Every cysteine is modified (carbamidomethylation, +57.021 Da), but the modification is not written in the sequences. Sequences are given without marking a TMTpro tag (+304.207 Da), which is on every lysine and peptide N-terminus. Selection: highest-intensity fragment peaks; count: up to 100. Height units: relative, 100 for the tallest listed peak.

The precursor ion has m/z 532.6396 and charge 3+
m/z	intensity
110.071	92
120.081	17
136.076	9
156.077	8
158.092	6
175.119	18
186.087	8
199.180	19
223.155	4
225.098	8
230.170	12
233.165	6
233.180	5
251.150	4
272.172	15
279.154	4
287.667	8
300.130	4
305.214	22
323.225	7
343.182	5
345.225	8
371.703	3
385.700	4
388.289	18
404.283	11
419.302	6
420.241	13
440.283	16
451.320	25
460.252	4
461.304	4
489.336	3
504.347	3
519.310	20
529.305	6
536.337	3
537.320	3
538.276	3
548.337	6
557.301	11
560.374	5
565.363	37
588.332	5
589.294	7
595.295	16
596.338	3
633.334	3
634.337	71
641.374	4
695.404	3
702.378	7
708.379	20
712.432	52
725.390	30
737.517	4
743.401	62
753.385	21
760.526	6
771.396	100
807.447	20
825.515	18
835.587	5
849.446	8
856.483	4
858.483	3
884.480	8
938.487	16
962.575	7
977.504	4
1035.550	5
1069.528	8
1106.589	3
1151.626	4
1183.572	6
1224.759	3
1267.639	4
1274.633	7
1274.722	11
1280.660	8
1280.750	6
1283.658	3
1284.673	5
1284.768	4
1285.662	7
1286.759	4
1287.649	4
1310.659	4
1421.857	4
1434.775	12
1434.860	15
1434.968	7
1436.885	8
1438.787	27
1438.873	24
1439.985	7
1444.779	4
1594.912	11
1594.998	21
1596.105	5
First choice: VDN[Deamidated]HLFNK 0.99
Mods: deamidation on N3 | Precursor mass error: +0.3 ppm | Share of listed intensity explained: 46% | Bond coverage: 7 of 7 | Order not fixed by the main ion series: none
Ions assigned:
110.07 immonium H
120.08 immonium F
305.21 intact tag
404.28 b1
451.32 y1
519.31 b2
548.34 y2-NH3
565.36 y2
634.34 b3
695.40 y3-NH3
712.43 y3
743.40 a4
753.39 b4-H2O
771.40 b4
825.52 y4
856.48 a5
884.48 b5
962.58 y5

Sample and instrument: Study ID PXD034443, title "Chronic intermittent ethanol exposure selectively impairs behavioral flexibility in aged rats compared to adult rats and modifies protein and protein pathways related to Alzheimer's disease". Taxon: Rattus norvegicus. The sample: material: hippocampus; time: young adult (8 weeks old at start); tmt mix: ethanol gavage and water gavage rats; fraction: 3. Cleaved with trypsin. Mass spectrometer: Q Exactive HF.